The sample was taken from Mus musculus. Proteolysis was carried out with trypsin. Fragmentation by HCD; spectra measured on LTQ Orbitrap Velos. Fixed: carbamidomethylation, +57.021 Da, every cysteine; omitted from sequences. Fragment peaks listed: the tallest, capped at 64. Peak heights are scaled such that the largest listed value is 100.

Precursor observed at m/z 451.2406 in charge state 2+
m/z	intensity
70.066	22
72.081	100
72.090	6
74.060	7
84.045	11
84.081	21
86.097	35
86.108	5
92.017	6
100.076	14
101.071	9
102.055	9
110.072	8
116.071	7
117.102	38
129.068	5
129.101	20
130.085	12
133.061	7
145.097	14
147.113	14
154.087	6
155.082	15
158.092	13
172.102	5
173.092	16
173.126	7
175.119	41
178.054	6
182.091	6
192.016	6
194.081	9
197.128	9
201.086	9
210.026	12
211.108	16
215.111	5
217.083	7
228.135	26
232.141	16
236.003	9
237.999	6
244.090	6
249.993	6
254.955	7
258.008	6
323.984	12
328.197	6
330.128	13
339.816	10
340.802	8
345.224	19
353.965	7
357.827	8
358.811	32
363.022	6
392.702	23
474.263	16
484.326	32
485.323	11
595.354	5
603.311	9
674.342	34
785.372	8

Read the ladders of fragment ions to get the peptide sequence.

From precursor m/z 451.2406 and charge 2+, the neutral mass comes to 900.467 Da.

The y series goes from the C-terminus, and its starting value is water plus a proton (19.018):
y1 175.119: +156.101 = R
y2 232.141: +57.022 = G
y3 345.224: +113.083 = L/I
y4 474.263: +129.039 = E
y5 603.311: +129.048 = E
y6 674.342: +71.031 = A
What is left from the last y ion to MH+: 227.13 = perhaps A + R, or L/I + N, or Q + V (order unknown)

Sequence with mass gaps: (227.13 Da)AEELGR. L stands for leucine or isoleucine, which have the same mass.

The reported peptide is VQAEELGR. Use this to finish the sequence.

- VQ: calculated 227.127, observed 227.13
The whole peptide comes to 900.466 Da, against 900.467 measured.

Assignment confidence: firm
Fragment annotation:
y1	175.119
y2	232.141
y3	345.224
y4	474.263
y5	603.311
y6	674.342
b2	228.135
y1-17	158.092
y2-17	215.111
y3-17	328.197
y7-17	785.372
y7-18^2	392.702
b2-17	211.108
int(AE-28)	173.092
int(AE)	201.086
int(AEE)	330.128
imm. V	72.081
imm. E-18	84.045
imm. L/I	86.097
imm. Q	101.071
imm. E	102.055